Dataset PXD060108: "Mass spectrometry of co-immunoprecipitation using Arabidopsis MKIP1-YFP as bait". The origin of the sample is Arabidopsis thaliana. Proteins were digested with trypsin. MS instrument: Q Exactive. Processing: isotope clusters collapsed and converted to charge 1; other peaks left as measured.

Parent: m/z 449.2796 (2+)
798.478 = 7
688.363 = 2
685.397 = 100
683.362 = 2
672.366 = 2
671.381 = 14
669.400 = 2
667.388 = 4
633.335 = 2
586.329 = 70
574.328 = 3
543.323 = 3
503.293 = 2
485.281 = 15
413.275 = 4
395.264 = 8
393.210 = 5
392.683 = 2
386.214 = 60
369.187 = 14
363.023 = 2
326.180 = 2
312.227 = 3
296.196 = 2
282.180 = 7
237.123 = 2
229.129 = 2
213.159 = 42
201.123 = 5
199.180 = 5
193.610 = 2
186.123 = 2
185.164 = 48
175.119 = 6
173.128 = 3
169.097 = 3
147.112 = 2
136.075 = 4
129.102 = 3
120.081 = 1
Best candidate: VLVTVPGGR
Reliability: secure
Could also be: none found
Mods: none
Molecular formula: C40H72N12O11
Calculated mass: 896.5444 Da
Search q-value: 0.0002
Fragment matches: 175.119 (y1); 386.214 (y4); 193.610 (y4++); 485.281 (y5); 586.329 (y6); 685.397 (y7); 798.478 (y8); 213.159 (b2); 312.227 (b3); 413.275 (b4); 369.187 (y4-NH3); 667.388 (y7-H2O); 395.264 (b4-H2O); 185.164 (a2); 173.128 (internal-VT-CO); 201.123 (internal-VT)